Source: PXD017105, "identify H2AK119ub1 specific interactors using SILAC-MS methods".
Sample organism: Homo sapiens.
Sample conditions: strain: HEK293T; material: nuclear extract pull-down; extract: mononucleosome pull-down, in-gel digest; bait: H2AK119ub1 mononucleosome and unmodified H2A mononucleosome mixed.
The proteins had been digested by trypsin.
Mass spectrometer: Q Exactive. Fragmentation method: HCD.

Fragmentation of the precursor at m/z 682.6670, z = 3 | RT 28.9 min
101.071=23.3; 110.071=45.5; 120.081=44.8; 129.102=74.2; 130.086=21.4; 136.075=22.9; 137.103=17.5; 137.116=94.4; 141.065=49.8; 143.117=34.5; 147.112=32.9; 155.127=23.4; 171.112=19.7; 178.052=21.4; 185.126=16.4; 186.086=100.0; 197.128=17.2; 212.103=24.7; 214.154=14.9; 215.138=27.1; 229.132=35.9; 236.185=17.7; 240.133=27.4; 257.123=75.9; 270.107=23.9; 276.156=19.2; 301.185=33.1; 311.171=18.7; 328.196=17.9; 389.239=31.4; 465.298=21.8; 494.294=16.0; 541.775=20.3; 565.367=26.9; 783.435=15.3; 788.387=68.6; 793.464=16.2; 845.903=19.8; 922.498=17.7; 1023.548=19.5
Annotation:
  147.112 y1
  276.156 y2
  389.239 y3
  783.435 y7
  788.387 y14^2
  845.903 y15^2
  186.086 b3
  257.123 b4
  129.102 y1-H2O
  130.086 y1-NH3
  110.071 immonium H
Best candidate: GGAAVDPDSGLEH[Carbamidomethyl]SAHVLEK, doubtful, 15%; else GGAAVDPDSGLE[Carbamidomethyl]HSAHVLEK, doubtful, 10%; else GGAAVDPD[Carbamidomethyl]SGLEHSAHVLEK, doubtful, 10%
Observed mass: 2044.979 Da